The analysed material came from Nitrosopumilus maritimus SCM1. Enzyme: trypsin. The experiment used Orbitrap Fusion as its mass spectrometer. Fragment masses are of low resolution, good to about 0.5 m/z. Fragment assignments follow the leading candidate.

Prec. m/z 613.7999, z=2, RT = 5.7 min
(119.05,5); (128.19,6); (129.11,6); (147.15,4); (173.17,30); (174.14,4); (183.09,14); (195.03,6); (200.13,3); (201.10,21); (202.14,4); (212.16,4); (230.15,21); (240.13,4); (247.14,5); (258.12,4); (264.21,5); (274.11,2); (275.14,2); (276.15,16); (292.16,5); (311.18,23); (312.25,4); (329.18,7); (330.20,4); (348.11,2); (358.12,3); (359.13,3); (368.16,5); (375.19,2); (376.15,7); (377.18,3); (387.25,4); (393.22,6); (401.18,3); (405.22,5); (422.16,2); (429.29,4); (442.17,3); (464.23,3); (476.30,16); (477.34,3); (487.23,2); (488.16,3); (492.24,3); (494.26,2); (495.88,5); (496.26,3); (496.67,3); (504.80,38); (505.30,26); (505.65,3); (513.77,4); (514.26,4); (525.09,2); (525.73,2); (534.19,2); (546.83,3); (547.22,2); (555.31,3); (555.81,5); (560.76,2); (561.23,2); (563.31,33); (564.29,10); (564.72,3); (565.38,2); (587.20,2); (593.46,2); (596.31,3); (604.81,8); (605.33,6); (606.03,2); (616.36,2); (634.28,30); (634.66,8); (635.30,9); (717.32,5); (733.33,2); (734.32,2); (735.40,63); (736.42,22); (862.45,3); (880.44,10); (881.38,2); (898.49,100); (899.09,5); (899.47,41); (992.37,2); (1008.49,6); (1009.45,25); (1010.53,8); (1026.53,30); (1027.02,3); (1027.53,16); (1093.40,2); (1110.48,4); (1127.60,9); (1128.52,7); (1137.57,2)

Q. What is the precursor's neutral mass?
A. Mass (neutral) 1225.585 Da, computed as (m/z − 1.00728) × 2.

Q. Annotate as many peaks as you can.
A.
147.15,y1+
276.15,y2+
405.22,y3+
476.30,y4+
563.31,y5+
634.28,y6+
735.40,y7+
898.49,y8+
1026.53,y9+
1127.60,y10+
201.10,b2+
329.18,b3+
492.24,b4+
593.46,b5+
387.25,y3-H2O+
616.36,y6-H2O+
717.32,y7-H2O+
880.44,y8-H2O+
1008.49,y9-H2O+
1009.45,y9-NH3+
504.80,y9-H2O++
183.09,b2-H2O+
311.18,b3-H2O+
733.33,b7-H2O+
173.17,a2+
464.23,a4+
477.34,y4+ isotope
564.29,y5+ isotope
736.42,y7+ isotope
1010.53,y9-NH3+ isotope
1128.52,y10+ isotope

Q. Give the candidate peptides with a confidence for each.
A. VTQYTASAEEK
Posterior probability: 0.99
Next best: -

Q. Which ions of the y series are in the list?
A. y1, y2, y3, y4, y5, y6, y7, y8, y9 and y10.

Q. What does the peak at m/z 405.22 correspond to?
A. m/z 405.22 corresponds to y3+, i.e. the last 3 residues (EEK), charge 1+.

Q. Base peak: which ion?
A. Identity of m/z 898.49: y8+ - the last 8 residues (YTASAEEK), charge 1+.